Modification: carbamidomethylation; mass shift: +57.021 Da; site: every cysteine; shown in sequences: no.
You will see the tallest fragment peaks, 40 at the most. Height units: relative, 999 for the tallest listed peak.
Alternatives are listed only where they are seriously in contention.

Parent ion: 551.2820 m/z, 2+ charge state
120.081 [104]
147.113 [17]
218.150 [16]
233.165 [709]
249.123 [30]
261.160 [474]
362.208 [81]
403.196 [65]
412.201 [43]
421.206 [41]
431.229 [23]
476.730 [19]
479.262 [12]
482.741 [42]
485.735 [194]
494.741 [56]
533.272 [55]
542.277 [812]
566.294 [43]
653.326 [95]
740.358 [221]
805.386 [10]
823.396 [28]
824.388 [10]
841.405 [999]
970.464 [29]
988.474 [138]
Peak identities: 120.08 [imm F], 147.11 [y1], 218.15 [y2], 233.17 [a2], 249.12 [int(FT)], 261.16 [b2], 362.21 [b3], 412.20 [y8-18^2+], 421.21 [y8^2+], 431.23 [b4-18], 479.26 [y4], 485.74 [y9-18^2+], 494.74 [y9^2+], 542.28 [parent-18^2+], 566.29 [y5], 653.33 [y6], 740.36 [y7], 823.40 [y8-18], 841.41 [y8], 970.46 [y9-18], 988.47 [y9]
Possible identities: {"IFTSSSNFAK": "99%"}
Theoretical neutral mass: 1100.5502 Da
Mass error: -0.7 ppm
Explained intensity: 95%
Neutral mass: 1100.549 Da

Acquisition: Conditions of this sample: run type: standard. Fragmentation = HCD. Material: synthetic peptides.